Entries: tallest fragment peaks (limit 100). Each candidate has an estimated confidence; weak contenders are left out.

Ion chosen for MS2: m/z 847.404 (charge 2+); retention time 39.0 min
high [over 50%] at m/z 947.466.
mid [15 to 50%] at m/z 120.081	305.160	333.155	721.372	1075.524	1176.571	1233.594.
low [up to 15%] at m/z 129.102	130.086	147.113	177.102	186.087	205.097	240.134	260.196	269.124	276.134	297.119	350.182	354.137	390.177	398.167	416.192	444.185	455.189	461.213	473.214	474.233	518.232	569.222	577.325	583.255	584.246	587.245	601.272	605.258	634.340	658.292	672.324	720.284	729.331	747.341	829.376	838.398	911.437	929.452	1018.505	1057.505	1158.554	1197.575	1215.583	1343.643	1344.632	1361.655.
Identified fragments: 947.466 [y9]; 1233.594 [y13]; 1075.524 [y11]; 305.160 [a4]; 120.081 [imm(F)]; 333.155 [b4]; 721.372 [y7]; 1176.571 [y12]; 186.087 [b3]; 129.102 [y1-H2O]; 1018.505 [y10]; 729.331 [b9-H2O]; 276.134 [int FQ]; 461.213 [b5]; 177.102 [int GF-CO]; 601.272 [b7-H2O]; 1344.632 [y14-NH3]; 634.340 [y6]; 390.177 [int GGFQ]; 1215.583 [y13-H2O]; 147.113 [y1]; 929.452 [y9-H2O]; 658.292 [b8-H2O]; 672.324 [y14-H2O++]; 474.233 [y9++]; 205.097 [int GF]; 747.341 [b9]; 444.185 [b5-NH3]; 1361.655 [y14]; 260.196 [y2]; 838.398 [precursor-H2O++]; 130.086 [y1-NH3]; 518.232 [b6]; 1343.643 [y14-H2O]; 1057.505 [y11-H2O]; 1158.554 [y12-H2O]
Assignment: AGGFQGTGAPESGSETLK
Confidence: 99%
PTMs: none; Molecular formula: C71H112N20O28; Calculated monoisotopic mass: 1692.7955 Da; Bond coverage: 11 of 17; Protein: Sal-like protein 4 (Sall4, Q8BX22); Location: 540-557; Neutral mass: 1692.793 Da; Stretches of unproven order: A1-G3, P10-E11, G13-T16

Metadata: Sample species: Mus musculus. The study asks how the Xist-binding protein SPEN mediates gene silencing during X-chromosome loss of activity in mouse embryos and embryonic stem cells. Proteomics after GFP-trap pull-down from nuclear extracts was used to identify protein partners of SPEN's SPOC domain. Sample conditions: material: nuclear extract; extract: GFP-trap immunoprecipitate. The proteins underwent trypsin digestion. Instrument: Q Exactive HF-X; fragmentation: HCD.